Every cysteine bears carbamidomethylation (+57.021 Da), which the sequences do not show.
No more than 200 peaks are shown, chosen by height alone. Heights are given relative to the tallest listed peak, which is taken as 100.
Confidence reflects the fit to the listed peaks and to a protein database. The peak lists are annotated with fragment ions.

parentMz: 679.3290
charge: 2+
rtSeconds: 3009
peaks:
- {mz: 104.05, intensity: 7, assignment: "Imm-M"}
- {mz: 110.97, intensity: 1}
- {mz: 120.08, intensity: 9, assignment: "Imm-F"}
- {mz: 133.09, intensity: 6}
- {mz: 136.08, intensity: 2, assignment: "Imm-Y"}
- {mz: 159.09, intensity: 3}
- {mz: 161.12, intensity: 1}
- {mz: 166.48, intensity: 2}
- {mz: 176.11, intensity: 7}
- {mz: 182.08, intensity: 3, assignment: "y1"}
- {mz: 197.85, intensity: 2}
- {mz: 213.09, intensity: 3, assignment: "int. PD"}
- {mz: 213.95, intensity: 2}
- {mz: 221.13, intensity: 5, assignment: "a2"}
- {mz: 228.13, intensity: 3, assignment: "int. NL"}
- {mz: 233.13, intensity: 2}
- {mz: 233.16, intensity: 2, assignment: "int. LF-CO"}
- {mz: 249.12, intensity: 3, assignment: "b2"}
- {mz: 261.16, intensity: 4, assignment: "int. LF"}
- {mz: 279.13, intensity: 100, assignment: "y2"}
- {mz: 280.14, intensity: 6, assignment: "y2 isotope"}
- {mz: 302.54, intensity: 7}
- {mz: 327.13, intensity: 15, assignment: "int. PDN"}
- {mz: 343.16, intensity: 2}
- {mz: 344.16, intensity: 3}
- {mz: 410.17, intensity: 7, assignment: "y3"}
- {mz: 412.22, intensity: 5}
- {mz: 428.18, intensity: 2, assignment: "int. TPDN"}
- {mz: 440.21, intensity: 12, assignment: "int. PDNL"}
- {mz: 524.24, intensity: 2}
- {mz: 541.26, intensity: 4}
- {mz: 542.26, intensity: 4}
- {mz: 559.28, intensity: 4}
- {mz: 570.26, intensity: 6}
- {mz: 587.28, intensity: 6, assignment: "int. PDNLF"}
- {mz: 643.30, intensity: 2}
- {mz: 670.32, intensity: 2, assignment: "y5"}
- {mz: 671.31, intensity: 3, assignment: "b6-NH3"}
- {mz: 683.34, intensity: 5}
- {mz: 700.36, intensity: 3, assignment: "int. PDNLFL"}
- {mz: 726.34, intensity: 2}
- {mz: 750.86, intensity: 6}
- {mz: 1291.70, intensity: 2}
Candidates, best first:
1. FTPDNLFLMPY - 99%
Calculated monoisotopic mass: 1356.6424 Da
Explained intensity: 72%
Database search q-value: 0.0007
Species: Toxoplasma gondii
Peptide ends: one end was not made by the enzyme
Residues whose order the peaks leave open: F1-T2, P3-L6, F7-L8

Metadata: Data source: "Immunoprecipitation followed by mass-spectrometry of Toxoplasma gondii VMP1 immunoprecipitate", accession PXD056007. Sampled organism(s): Toxoplasma gondii RH. Experimental condition: strain: RH TIR1; material: tachyzoites grown in human foreskin fibroblasts; genotype: parental (RHTIR1); treatment: no auxin (IAA); time: 48 h post-infection; extract: anti-HA immunoprecipitate. The proteins underwent trypsin digestion. Instrument used: Q Exactive HF. Fragmentation used: HCD.